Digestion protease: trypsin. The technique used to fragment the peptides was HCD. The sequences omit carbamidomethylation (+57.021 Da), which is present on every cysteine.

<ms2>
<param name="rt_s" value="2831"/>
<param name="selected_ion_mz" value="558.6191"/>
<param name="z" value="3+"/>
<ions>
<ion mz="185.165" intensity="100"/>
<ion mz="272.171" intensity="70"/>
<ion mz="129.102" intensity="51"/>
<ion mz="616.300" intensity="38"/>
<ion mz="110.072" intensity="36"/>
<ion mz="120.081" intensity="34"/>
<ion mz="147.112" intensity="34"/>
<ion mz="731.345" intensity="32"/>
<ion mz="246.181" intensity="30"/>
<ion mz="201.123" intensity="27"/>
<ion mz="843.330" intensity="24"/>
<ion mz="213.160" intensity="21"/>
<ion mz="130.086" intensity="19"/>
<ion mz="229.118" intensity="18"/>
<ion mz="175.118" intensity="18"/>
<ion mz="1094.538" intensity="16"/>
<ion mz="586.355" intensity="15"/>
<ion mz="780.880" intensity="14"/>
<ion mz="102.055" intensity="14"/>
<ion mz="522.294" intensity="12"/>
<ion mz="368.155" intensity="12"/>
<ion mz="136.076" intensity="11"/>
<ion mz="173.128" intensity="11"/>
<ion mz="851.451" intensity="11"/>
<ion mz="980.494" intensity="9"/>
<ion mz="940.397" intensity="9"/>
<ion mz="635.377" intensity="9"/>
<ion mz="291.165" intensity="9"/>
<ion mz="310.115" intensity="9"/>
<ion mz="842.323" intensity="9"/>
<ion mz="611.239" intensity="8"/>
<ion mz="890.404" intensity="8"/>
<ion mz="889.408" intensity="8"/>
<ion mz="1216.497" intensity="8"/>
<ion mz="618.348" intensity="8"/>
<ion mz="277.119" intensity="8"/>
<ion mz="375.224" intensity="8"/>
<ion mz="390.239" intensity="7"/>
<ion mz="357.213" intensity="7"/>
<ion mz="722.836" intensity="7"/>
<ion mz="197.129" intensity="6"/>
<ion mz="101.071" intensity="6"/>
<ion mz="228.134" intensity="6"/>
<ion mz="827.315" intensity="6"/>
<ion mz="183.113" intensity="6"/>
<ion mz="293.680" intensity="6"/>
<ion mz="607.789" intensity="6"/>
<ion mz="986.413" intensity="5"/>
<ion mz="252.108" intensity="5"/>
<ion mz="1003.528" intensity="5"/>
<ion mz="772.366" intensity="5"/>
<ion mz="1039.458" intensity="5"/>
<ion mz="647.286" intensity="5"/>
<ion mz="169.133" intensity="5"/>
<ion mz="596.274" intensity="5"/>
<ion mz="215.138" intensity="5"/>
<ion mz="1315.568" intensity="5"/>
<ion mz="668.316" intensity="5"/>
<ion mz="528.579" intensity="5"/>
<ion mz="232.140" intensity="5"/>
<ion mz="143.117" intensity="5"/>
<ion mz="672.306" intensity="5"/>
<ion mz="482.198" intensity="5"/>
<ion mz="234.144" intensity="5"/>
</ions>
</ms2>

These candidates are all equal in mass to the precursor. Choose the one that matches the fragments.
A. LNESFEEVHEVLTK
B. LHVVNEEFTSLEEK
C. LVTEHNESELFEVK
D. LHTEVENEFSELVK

The answer is C, LVTEHNESELFEVK. b and y ions matched: 3 for A, 2 for B, 13 for C and 6 for D.

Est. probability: 0.99
Interpreted peaks: 147.11 is y1+, 246.18 is y2+, 375.22 is y3+, 522.29 is y4+, 635.38 is y5+, 851.45 is y7+, 980.49 is y8+, 1094.54 is y9+, 616.30 is y10++, 731.35 is y12++, 780.88 is y13++, 213.16 is b2+, 1039.46 is b9+, 129.10 is y1-H2O+, 130.09 is y1-NH3+, 357.21 is y3-H2O+, 618.35 is y5-NH3+, 607.79 is y10-NH3++, 672.31 is y11-NH3++, 722.84 is y12-NH3++, 772.37 is y13-NH3++, 185.17 is a2+, 173.13 is int(VT-CO), 183.11 is int(VT-H2O), 201.12 is int(VT), 229.12 is int(EV), 252.11 is int(HN), 277.12 is int(FE), 368.16 is int(TEH), 482.20 is int(TEHN), 102.06 is immonium E, 110.07 is immonium H, 120.08 is immonium F